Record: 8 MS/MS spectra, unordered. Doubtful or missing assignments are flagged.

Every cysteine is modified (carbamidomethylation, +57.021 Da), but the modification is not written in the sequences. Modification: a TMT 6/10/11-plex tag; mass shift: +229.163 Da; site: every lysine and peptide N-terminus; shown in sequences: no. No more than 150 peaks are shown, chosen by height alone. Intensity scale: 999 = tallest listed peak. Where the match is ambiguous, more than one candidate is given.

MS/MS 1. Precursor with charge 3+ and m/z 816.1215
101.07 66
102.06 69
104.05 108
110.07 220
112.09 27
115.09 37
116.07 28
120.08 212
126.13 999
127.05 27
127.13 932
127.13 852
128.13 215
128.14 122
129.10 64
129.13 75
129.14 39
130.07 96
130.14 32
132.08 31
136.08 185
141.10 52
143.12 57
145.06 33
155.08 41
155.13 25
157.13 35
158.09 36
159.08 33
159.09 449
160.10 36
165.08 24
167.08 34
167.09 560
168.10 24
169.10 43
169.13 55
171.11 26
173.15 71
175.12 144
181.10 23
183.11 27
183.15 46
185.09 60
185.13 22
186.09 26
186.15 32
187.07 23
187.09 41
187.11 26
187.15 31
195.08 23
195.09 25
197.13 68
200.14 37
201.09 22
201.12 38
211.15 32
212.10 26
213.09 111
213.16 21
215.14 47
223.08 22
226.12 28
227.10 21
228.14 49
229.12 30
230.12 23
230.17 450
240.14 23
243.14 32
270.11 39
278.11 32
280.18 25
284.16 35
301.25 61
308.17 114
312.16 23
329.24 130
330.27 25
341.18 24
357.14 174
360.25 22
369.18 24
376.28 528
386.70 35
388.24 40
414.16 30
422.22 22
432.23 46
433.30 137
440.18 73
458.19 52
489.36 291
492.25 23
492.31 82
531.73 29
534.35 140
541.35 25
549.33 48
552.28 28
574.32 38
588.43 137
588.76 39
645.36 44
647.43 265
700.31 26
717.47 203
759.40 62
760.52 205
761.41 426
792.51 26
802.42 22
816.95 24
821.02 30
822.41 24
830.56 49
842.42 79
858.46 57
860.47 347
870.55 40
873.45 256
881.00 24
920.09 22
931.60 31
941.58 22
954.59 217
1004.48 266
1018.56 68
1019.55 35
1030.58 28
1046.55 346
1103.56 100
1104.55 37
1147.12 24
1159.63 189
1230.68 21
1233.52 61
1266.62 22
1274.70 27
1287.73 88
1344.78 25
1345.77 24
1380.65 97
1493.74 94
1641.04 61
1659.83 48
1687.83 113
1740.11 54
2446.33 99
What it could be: unknown

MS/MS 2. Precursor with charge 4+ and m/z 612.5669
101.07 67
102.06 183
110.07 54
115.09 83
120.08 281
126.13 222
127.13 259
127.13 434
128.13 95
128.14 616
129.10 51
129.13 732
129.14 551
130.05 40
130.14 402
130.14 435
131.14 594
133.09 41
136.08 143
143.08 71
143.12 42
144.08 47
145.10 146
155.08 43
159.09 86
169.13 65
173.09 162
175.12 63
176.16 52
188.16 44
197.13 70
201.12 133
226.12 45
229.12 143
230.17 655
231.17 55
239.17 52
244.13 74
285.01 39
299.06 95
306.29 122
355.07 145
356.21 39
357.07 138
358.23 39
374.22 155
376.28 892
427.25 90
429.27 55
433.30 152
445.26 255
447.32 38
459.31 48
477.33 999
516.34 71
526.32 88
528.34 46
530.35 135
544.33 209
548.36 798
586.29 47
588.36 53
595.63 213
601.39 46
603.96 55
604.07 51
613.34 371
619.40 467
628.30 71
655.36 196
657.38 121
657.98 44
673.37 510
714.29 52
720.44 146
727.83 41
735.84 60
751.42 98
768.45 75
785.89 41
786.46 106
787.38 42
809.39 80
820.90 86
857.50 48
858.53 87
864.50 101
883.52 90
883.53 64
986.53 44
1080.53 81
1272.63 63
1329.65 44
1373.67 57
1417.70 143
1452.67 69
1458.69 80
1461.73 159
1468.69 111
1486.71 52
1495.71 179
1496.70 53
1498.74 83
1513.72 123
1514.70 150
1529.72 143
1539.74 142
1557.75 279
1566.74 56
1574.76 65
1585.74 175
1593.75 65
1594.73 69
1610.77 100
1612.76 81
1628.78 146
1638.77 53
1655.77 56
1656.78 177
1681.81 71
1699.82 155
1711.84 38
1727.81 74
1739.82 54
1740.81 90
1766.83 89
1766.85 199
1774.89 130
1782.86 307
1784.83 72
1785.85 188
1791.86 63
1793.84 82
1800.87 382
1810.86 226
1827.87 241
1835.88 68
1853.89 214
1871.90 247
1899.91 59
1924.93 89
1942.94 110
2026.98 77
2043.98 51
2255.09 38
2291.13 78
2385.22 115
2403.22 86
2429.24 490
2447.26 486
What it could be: no confident match

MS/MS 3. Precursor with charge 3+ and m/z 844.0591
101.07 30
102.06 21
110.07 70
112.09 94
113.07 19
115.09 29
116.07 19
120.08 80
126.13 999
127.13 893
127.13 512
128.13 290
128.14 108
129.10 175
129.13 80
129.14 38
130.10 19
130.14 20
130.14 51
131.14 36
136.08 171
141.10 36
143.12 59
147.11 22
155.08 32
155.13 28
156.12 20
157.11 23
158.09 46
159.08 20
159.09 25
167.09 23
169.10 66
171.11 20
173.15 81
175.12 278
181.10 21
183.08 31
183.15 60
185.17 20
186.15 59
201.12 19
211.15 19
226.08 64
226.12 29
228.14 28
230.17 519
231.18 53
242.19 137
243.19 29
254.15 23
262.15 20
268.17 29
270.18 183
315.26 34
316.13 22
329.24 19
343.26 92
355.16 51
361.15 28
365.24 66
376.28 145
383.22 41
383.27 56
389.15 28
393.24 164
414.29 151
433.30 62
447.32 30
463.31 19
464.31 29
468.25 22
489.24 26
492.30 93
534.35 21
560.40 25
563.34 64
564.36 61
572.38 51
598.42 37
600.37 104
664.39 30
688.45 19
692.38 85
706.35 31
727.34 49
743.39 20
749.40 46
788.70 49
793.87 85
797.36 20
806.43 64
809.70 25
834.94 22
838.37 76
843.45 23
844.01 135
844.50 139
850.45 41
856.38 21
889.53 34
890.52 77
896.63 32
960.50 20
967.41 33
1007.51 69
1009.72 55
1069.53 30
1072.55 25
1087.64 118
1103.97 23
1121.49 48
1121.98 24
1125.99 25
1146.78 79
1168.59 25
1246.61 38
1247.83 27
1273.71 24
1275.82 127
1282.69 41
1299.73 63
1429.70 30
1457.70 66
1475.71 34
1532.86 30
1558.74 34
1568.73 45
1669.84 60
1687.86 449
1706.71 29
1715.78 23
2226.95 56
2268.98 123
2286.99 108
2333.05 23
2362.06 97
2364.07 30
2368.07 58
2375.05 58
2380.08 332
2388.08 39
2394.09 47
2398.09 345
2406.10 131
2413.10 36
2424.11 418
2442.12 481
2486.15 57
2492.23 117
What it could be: no confident match

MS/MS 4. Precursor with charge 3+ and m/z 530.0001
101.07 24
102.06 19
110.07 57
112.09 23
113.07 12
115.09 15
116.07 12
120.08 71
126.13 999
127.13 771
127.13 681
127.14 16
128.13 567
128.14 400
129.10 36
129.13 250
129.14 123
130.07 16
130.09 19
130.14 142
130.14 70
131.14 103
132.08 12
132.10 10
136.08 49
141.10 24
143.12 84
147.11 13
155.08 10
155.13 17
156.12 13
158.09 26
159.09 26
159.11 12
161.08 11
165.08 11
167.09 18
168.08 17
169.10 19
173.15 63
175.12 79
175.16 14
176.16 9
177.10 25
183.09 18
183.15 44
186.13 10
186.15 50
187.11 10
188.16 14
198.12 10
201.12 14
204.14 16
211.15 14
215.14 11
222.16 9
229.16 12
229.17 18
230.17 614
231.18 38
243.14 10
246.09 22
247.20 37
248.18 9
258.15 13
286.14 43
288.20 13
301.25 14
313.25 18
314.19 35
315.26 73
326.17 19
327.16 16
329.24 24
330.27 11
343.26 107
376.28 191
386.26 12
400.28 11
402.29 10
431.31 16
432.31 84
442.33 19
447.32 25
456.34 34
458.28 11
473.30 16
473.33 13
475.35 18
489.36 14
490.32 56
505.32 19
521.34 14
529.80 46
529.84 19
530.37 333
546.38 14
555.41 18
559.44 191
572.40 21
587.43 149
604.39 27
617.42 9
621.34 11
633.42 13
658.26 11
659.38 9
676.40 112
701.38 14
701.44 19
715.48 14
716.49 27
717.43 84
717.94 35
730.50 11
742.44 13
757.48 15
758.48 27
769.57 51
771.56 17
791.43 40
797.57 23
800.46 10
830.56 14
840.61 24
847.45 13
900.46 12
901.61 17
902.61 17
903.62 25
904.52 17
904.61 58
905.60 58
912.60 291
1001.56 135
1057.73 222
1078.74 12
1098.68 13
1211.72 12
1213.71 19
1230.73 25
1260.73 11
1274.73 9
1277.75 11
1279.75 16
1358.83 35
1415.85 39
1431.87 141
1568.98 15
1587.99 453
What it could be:
1) KPLDWNK, probability 0.95
Interpreted peaks: 376.28 y1, 490.32 y2, 676.40 y3, 791.43 y4, 904.52 y5, 1001.56 y6, 587.43 b1, 797.57 b3, 912.60 b4, 1098.68 b5, 473.30 y2-NH3, 659.38 y3-NH3, 559.44 a1, 769.57 a3, 1587.99 parent, 326.17 int PLD, 159.09 W immonium, 230.17 cleaved tag, 126.13 tag reporter, 127.13 tag reporter, 127.13 tag reporter, 127.14 tag reporter, 128.13 tag reporter, 128.14 tag reporter, 129.13 tag reporter, 129.14 tag reporter, 130.14 tag reporter, 130.14 tag reporter, 131.14 tag reporter, 231.18 cleaved tag isotope

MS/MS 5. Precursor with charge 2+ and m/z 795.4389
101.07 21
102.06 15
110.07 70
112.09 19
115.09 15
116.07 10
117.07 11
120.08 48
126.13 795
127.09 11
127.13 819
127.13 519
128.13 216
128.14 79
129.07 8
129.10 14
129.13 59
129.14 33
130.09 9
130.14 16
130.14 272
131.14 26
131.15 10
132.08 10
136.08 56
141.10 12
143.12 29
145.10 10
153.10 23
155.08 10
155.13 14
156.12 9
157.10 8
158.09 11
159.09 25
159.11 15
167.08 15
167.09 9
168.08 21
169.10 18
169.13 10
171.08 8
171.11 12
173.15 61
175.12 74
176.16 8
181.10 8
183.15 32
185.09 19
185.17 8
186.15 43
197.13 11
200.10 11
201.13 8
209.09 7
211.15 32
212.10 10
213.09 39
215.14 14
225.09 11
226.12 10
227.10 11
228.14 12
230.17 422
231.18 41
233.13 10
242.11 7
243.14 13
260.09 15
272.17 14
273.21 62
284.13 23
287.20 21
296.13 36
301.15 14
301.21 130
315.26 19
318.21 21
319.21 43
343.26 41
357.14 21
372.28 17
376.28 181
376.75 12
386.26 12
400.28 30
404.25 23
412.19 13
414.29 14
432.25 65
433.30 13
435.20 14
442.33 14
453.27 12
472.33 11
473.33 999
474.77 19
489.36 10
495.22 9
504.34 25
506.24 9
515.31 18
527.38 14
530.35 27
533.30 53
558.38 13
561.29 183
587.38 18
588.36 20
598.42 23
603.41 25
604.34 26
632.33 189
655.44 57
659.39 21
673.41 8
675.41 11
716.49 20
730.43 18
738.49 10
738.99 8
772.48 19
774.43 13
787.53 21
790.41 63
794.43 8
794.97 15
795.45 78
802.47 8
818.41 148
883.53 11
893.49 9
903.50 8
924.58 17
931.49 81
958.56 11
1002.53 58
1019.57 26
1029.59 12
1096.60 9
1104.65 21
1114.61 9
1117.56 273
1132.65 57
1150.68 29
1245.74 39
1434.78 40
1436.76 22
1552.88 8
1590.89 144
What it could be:
1) AMEAWLADPK, probability 0.98
Interpreted peaks: 376.28 y1, 473.33 y2, 588.36 y3, 659.39 y4, 772.48 y5, 958.56 y6, 1029.59 y7, 515.31 y7^2+, 301.21 b1, 432.25 b2, 561.29 b3, 632.33 b4, 818.41 b5, 931.49 b6, 1002.53 b7, 1117.56 b8, 273.21 a1, 404.25 a2, 533.30 a3, 604.34 a4, 790.41 a5, 903.50 a6, 185.09 int DP-CO, 213.09 int DP, 284.13 int ADP, 102.06 E immonium, 159.09 W immonium, 230.17 cleaved tag, 126.13 tag reporter, 127.13 tag reporter, 127.13 tag reporter, 128.13 tag reporter, 128.14 tag reporter, 129.13 tag reporter, 129.14 tag reporter, 130.14 tag reporter, 130.14 tag reporter, 131.14 tag reporter, 131.15 tag reporter, 231.18 cleaved tag isotope

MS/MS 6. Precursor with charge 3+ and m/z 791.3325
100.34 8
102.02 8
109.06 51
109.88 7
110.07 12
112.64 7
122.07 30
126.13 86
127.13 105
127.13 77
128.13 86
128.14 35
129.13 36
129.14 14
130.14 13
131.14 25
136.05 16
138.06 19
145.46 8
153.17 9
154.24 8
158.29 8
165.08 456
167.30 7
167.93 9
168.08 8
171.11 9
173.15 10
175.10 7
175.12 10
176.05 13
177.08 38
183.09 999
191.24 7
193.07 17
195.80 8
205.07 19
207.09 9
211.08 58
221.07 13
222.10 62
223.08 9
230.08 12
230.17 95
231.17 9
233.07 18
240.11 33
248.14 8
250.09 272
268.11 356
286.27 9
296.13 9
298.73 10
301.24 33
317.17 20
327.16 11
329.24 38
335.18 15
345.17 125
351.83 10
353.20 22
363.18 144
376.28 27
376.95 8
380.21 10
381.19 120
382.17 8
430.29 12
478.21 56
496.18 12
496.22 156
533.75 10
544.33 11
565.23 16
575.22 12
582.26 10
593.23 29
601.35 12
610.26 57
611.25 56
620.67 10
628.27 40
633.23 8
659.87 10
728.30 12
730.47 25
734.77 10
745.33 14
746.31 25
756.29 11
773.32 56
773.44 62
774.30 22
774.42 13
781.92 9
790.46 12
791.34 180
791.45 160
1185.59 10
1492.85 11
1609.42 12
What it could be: unidentified

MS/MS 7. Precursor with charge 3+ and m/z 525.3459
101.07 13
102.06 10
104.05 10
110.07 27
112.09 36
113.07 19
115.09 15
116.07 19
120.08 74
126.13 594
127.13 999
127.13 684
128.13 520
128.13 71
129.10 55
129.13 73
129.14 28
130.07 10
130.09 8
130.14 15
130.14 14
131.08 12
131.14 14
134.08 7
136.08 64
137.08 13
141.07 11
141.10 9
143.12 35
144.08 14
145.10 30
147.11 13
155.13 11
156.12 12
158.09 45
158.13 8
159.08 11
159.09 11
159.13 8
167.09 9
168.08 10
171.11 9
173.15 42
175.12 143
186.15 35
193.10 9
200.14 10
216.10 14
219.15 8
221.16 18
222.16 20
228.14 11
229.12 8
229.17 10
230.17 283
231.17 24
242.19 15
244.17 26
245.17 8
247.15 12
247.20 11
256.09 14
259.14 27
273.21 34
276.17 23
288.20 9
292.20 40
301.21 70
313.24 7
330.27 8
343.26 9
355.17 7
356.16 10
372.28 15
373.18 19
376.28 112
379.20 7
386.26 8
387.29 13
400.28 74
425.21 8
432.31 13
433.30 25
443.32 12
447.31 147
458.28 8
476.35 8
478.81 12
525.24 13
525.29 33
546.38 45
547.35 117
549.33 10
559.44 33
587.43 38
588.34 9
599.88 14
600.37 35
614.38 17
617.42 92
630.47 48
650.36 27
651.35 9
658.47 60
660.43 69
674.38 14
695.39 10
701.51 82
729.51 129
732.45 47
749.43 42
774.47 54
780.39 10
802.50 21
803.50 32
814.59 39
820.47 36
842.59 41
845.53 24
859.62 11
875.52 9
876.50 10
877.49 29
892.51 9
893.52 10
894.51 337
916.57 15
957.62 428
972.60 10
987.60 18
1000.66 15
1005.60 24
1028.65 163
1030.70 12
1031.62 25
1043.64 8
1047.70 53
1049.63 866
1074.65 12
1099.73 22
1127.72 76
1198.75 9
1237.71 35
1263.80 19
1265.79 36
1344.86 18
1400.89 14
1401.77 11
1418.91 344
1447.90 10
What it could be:
1) KAALDAVAK, probability 0.99
Interpreted peaks: 376.28 y1, 447.31 y2, 546.38 y3, 617.42 y4, 732.45 y5, 845.53 y6, 916.57 y7, 987.60 y8, 587.43 b1, 658.47 b2, 729.51 b3, 842.59 b4, 957.62 b5, 1028.65 b6, 1127.72 b7, 1198.75 b8, 599.88 b8^2+, 559.44 a1, 630.47 a2, 701.51 a3, 814.59 a4, 1000.66 a6, 1099.73 a7, 230.17 cleaved tag, 126.13 tag reporter, 127.13 tag reporter, 127.13 tag reporter, 128.13 tag reporter, 128.13 tag reporter, 129.13 tag reporter, 129.14 tag reporter, 130.14 tag reporter, 130.14 tag reporter, 131.14 tag reporter, 231.17 cleaved tag isotope

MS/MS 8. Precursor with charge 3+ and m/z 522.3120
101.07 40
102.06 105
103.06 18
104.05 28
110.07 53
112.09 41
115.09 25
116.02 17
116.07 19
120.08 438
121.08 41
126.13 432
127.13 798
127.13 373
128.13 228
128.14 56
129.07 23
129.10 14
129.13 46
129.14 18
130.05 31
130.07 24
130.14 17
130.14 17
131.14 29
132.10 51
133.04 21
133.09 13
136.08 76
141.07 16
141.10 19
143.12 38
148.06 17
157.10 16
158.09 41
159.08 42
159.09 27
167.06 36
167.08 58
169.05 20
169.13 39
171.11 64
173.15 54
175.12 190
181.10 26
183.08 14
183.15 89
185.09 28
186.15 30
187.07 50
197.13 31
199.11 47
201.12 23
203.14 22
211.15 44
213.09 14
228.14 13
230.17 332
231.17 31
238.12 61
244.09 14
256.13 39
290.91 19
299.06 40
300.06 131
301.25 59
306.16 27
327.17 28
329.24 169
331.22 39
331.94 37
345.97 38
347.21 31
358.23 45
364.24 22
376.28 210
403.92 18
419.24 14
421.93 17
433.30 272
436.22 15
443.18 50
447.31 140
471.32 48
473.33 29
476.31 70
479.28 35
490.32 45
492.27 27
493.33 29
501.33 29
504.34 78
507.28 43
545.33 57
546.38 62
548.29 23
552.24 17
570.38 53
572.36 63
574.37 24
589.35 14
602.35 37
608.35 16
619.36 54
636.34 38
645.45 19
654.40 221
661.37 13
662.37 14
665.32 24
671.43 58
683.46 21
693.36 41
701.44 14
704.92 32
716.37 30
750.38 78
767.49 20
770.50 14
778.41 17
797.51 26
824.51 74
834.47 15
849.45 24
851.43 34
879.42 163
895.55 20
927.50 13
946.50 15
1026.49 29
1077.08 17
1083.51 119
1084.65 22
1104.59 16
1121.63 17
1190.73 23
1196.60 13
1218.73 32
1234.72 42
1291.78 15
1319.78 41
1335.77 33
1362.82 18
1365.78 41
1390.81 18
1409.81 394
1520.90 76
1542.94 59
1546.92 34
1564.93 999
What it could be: unidentified

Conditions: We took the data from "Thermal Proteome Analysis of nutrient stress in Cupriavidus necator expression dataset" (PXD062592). The sample originates from Cupriavidus necator H16. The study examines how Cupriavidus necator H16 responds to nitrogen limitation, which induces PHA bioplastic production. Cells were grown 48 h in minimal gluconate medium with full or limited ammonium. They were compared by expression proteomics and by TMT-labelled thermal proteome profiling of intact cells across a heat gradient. Cells lysed in urea or heated over a 30–100 °C gradient then lysed; tryptic digestion, TMT-10plex labelling for thermal profiling; nano-LC C18, 300 min gradient; Q Exactive positive mode, top-12 DDA HCD; MaxQuant search. Cleavage enzyme: trypsin. The experiment used Q Exactive as its mass spectrometer. Peaks come from MaxQuant's processed lists, in which most multiply charged fragments are given as 1+.